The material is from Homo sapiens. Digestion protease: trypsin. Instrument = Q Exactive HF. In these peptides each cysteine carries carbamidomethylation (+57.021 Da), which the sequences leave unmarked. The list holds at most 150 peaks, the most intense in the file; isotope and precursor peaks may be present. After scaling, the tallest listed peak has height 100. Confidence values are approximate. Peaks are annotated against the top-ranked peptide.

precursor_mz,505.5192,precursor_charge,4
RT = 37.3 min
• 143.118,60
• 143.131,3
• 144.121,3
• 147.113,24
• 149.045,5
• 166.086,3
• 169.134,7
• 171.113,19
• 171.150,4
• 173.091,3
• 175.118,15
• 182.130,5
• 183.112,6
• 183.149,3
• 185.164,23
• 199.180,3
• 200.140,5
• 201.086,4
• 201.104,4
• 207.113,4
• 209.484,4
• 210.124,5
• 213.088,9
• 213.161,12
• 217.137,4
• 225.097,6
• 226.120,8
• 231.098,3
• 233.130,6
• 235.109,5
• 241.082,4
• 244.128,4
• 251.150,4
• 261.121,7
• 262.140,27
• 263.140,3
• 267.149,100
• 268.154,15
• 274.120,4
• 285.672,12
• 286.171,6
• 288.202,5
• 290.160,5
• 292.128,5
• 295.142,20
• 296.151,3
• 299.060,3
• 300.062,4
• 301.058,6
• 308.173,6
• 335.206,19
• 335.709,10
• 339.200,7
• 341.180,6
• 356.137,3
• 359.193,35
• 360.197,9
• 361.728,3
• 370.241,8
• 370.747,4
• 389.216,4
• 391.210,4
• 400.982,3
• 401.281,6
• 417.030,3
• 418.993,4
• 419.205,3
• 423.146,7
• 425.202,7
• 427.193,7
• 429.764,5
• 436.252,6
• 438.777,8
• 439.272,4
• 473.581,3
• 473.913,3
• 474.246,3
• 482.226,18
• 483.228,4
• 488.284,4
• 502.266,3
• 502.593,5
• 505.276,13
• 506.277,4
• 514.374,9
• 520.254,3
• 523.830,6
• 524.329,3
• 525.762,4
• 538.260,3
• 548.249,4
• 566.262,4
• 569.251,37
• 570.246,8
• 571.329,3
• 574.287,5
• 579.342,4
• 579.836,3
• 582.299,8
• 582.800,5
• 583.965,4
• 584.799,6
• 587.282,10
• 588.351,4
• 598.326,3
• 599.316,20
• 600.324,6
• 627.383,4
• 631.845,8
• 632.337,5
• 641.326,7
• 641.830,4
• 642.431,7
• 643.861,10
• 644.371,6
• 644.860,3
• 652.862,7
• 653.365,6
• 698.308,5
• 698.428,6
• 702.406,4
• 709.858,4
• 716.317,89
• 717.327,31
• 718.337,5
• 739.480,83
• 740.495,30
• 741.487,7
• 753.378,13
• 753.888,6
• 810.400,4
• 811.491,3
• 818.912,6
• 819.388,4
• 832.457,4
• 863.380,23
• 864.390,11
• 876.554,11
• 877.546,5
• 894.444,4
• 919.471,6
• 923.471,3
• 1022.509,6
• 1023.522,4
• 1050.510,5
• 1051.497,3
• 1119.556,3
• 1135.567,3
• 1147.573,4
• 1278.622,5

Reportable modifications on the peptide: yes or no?
No, none to report.

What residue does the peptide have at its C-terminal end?
Residue: lysine (K).

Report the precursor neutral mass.
2018.048 Da [(m/z − 1.00728) × 4].

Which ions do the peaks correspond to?
147.113 (y1); 262.140 (y2); 359.193 (y3); 587.282 (y5); 584.799 (y11²⁺); 641.326 (y12²⁺); 709.858 (y13²⁺); 473.581 (y13³⁺); 753.378 (y14²⁺); 502.593 (y14³⁺); 818.912 (y15²⁺); 583.965 (y16³⁺); 171.113 (b2); 244.128 (y2-H2O); 341.180 (y3-H2O); 632.337 (y12-H2O²⁺); 810.400 (y15-NH3²⁺); 143.118 (a2); 308.173 (int. HLG); 356.137 (int. MSH); 144.121 (a2 M+1); 360.197 (y3 M+1); 473.913 (y13³⁺ M+1); 474.246 (y13³⁺ M+2); 641.830 (y12²⁺ M+1)

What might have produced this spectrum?
AVVLMSHLGRPDGVPMPDK, 99%

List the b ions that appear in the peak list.
b2.

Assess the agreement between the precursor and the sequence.
The computed m/z is 505.5183; the error is therefore +1.8 ppm.